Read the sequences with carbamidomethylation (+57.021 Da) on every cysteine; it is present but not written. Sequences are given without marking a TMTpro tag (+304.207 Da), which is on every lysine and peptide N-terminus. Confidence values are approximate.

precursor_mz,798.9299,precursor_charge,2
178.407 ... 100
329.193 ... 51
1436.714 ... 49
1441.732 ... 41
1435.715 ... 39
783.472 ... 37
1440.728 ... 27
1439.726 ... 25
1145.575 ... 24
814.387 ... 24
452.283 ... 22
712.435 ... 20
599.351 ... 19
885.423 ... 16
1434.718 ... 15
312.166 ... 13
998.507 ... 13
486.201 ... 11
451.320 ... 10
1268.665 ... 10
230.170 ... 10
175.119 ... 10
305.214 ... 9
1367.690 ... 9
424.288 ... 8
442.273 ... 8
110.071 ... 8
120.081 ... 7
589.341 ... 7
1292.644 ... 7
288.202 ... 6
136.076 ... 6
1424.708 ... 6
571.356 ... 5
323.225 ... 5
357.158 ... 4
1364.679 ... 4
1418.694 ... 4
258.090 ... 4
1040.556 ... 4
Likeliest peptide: FFLAPCVEPGR (0.99)
Elemental formula: C68[13C]7H114N16[15N]2O18S
Calculated mass: 1595.8455 Da
Precursor error: -0.1 ppm
Intensity explained: 45%
Bond coverage: 7 of 10
Protein: NLR family member X1 (NLRX1, Q86UT6)
Stretches of unproven order: P5-C6, V7-E8, P9-G10
Ion assignments: y1 175.119; y3 329.193; y7 814.387; y8 885.423; y9 998.507; y10 1145.575; b1 452.283; b2 599.351; b3 712.435; b4 783.472; b6 1040.556; b8 1268.665; y3-NH3 312.166; a1 424.288; a2 571.356; internal PC 258.090; internal PCV 357.158; internal PCVE 486.201; imm(F) 120.081; intact tag 305.214

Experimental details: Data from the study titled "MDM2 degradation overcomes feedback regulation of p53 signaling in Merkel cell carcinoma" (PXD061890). Source organism: Homo sapiens. Proteolytic enzyme: trypsin. Instrument = Orbitrap Fusion Lumos; fragmentation = HCD.